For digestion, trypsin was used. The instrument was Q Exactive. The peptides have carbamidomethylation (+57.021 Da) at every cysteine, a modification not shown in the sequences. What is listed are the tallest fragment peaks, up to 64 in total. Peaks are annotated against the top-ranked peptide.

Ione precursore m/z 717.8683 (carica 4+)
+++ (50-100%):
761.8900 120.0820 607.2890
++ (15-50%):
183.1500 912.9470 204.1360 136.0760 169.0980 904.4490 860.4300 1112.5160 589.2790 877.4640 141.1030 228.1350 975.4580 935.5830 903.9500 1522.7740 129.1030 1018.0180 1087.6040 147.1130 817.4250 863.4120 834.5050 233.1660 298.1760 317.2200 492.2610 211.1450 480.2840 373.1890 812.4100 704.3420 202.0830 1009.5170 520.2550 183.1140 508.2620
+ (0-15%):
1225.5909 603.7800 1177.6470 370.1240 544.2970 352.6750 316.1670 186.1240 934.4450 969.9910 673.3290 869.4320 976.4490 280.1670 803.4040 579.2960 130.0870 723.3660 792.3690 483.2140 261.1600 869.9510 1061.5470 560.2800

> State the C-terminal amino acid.
K (lysine).

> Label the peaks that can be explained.
| m/z | ion |
|---|---|
| 147.1130 | y1 +K |
| 204.1360 | y2 +G |
| 317.2200 | y3 +L |
| 480.2840 | y4 +Y |
| 723.3660 | y6 +NE |
| 860.4300 | y7 +H |
| 975.4580 | y8 +D |
| 1112.5160 | y9 +H |
| 1225.5909 | y10 +L |
| 1522.7740 | y13 +PSL |
| 761.8900 | y13^2+ |
| 508.2620 | y13^3+ |
| 812.4100 | y14^2+ +T |
| 869.4320 | y15^2+ +N |
| 912.9470 | y16^2+ +S |
| 1018.0180 | y18^2+ +PI |
| 1061.5470 | y19^2+ +S |
| 228.1350 | b3 +AGV |
| 129.1030 | y1-H2O |
| 130.0870 | y1-NH3 |
| 186.1240 | y2-H2O |
| 803.4040 | y14-H2O^2+ |
| 903.9500 | y16-H2O^2+ |
| 904.4490 | y16-NH3^2+ |
| 1009.5170 | y18-NH3^2+ |
| 141.1030 | int PA-CO |
| 169.0980 | int PA |
| 183.1500 | int PI-CO |
| 202.0830 | int SN |
| 211.1450 | int PI |
| 280.1670 | int SPI-H2O |
| 298.1760 | int SPI |
| 316.1670 | int PAF |
| 373.1890 | int PAFG |
| 520.2550 | int PAFGF |
| 607.2890 | int PAFGFS |
| 120.0820 | imm F |
| 136.0760 | imm Y |

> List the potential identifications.
AGVPAFGFSPISNTPSLLHDHNEYLGK
Reliability: secure